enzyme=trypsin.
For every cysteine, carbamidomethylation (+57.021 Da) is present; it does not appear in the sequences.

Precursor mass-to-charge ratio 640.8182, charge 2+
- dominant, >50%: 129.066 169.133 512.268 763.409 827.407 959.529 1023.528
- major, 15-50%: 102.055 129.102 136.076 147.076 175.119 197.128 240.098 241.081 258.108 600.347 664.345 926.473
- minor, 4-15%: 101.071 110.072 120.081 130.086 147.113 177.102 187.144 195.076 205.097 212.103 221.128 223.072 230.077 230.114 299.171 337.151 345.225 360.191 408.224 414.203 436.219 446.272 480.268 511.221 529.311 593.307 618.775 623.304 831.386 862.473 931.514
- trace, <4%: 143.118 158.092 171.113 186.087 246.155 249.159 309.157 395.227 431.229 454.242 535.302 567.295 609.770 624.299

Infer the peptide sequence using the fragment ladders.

Converting the precursor at m/z 640.8182 (2+) to neutral mass gives 1279.622 Da.

y ladder (C-terminus first), start = water + proton (19.018):
y1 175.119: +156.101 = R
y3 345.225: +170.106 = a gap, perhaps A + V, or G + L/I
y4 446.272: +101.047 = T
y5 593.307: +147.035 = M(+15.99)
y6 664.345: +71.038 = A
y7 827.407: +163.062 = Y
y8 926.473: +99.066 = V
y9 1023.528: +97.055 = P
What remains between the final y ion and the whole peptide (MH+)? 257.10 = a gap, perhaps A + W, or C(+57.02) + P, or E + Q

Result: <gap 257.10>PVYAM(+15.99)T<gap 170.106>R, incomplete where a mass is shown.

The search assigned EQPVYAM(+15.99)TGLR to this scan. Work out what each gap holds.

257.10 = EQ (calculated 257.101)
170.106 = GL (calculated 170.106)
The whole peptide comes to 1279.623 Da, against 1279.622 measured.

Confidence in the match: 0.99
Interpreted peaks: imm(Q) (101.071), a1 (102.055), imm(Y) (136.076), int. GL-CO (143.118), y1-NH3 (158.092), int. PV-CO (169.133), int. GL (171.113), y1 (175.119), int. PV (197.128), a2 (230.114), b2-H2O (240.098), b2-NH3 (241.081), b2 (258.108), b3-H2O (337.151), y3 (345.225), int. PVY (360.191), y7²⁺ (414.203), int. PVYA (431.229), b4-H2O (436.219), y4 (446.272), y9-CH4SO²⁺ (480.268), y9²⁺ (512.268), y5-CH4SO (529.311), y10-H2O²⁺ (567.295), y5 (593.307), y6-CH4SO (600.347), y6 (664.345), y7-CH4SO (763.409), y7 (827.407), y8-CH4SO (862.473), y8 (926.473), y9-CH4SO (959.529), y9 (1023.528)